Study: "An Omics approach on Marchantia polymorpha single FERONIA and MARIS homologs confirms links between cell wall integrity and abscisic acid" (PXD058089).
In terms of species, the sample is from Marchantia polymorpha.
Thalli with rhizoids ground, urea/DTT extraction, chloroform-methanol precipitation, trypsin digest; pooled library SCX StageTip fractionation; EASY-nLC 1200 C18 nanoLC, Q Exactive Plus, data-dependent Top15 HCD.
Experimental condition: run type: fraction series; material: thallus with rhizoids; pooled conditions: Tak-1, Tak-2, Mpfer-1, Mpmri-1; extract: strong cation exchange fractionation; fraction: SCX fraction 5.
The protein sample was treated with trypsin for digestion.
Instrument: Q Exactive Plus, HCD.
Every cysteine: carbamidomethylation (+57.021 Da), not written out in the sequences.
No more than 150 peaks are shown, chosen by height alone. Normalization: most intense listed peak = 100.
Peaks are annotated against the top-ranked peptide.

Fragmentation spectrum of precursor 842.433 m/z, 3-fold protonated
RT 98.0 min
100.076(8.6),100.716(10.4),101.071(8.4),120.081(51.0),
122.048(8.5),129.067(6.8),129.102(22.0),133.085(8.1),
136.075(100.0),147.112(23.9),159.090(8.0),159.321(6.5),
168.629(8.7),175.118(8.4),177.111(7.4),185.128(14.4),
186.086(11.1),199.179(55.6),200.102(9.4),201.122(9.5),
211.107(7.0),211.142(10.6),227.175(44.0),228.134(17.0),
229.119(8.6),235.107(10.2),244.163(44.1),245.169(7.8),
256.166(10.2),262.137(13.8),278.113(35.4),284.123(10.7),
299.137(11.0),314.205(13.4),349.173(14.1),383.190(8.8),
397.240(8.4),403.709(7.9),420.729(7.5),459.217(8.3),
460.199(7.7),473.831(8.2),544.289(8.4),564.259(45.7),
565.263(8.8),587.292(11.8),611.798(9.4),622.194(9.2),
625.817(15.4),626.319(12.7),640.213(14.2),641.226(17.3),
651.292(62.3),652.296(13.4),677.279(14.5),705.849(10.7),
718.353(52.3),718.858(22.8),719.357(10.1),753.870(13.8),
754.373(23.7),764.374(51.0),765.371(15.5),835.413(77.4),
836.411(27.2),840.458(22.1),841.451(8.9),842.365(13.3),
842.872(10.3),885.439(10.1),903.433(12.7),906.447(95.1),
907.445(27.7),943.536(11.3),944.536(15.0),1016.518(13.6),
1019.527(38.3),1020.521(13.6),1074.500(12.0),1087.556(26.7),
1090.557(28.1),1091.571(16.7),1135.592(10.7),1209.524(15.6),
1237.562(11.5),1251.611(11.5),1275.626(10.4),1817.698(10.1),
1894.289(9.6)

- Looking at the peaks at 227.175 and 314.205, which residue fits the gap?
  The peaks are 87.030 apart, matching serine (S) with residue mass 87.032.

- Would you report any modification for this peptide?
  No, there is none to report.

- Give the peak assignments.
  147.112 (y(1)+ +K) | 262.137 (y(2)+ +D) | 349.173 (y(3)+ +S) | 564.259 (y(5)+ +SQ) | 651.292 (y(6)+ +S) | 764.374 (y(7)+ +L) | 835.413 (y(8)+ +A) | 906.447 (y(9)+ +A) | 1019.527 (y(10)+ +L) | 1090.557 (y(11)+ +A) | 1275.626 (y(13)+ +NA) | 227.175 (b(2)+ +II) | 314.205 (b(3)+ +S) | 903.433 (b(8)+) | 1016.518 (b(9)+ +L) | 1087.556 (b(10)+ +A) | 129.102 (y(1)-H2O+) | 459.217 (y(4)-H2O+) | 460.199 (y(4)-NH3+) | 397.240 (b(4)-H2O+) | 885.439 (b(8)-H2O+) | 199.179 (a(2)+) | 185.128 (internal-LA) | 186.086 (internal-NA) | 201.122 (internal-IS) | 229.119 (internal-LD) | 235.107 (internal-AY) | 278.113 (internal-YN) | 101.071 (Q immonium) | 136.075 (Y immonium) | 565.263 (y(5)+ M+1) | 652.296 (y(6)+ M+1) | 765.371 (y(7)+ M+1) | 836.411 (y(8)+ M+1) | 907.445 (y(9)+ M+1)

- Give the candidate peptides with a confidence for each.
  IISTLDEMLAYNAALAALSSQSDK - 99%

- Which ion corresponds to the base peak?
  The m/z 136.075 peak is Y immonium, meaning the immonium ion of tyrosine.

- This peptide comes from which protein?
  Uncharacterized protein (AXG93_1712s1150, A0A176VYW6), residues 382 to 405.

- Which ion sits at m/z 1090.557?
  Identity of m/z 1090.557: y(11)+ - the last 11 residues (ALAALSSQSDK), charge 1+.